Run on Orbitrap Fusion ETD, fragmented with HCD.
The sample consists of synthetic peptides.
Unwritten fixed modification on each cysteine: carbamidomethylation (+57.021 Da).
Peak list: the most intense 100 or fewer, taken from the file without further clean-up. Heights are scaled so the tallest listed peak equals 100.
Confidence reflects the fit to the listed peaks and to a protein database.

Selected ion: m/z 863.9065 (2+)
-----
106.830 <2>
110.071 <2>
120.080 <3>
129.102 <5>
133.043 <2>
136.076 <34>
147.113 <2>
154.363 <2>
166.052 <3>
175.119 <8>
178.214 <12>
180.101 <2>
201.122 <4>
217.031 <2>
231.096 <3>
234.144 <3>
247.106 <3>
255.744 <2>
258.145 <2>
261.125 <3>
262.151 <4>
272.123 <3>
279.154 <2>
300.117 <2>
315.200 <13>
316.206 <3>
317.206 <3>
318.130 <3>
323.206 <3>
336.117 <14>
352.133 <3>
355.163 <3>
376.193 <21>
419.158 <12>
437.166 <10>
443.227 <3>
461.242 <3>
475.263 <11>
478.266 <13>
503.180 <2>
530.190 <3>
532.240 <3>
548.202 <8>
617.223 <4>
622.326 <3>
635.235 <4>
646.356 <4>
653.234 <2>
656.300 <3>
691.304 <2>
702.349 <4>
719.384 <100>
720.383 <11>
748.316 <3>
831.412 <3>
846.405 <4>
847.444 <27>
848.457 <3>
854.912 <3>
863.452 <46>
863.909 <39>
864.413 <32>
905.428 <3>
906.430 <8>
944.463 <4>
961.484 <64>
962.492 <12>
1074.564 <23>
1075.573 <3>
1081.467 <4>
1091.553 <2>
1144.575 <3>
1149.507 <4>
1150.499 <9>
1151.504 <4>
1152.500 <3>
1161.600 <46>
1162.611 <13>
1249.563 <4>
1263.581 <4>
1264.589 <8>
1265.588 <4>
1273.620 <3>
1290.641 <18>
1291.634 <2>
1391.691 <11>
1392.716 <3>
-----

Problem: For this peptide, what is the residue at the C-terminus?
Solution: Arginine [R].

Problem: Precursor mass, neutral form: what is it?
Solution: First m/z − 1.00728, then × 2: 1725.798 Da.

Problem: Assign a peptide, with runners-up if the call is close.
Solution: {"DGYTESLNQPFVNSR": 0.99}

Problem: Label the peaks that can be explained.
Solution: y6 719.38, y8 961.48, y10 1161.60, parent++ 863.91, immonium Y 136.08, parent++ iso1 864.41, y7 847.44, y9 1074.56, y3 376.19, y11 1290.64, b3 336.12, y10 iso1 1162.61, b4-H2O 419.16, y8 iso1 962.49, y6 iso1 720.38, y4 475.26, y12 1391.69, b4 437.17, y1 175.12, b5-H2O 548.20, y2 262.15, y6-NH3 702.35, internal SL 201.12, y8-NH3 944.46, b6-H2O 635.24, b7-H2O 748.32, immonium F 120.08, y9 iso1 1075.57, internal TES 318.13, y5 622.33, y10-NH3 1144.58, y12 iso1 1392.72, y7 iso1 848.46, y11-NH3 1273.62, internal SLNQ 443.23, internal TE 231.10, y11 iso1 1291.63, b6 653.23, internal TES-H2O 300.12

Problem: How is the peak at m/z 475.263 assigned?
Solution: At m/z 475.263 the ion is y4, which denotes the last 4 residues (VNSR), charge 1+.

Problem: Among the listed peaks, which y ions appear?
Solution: y1, y2, y3, y4, y5, y6, y7, y8, y9, y10, y11 and y12.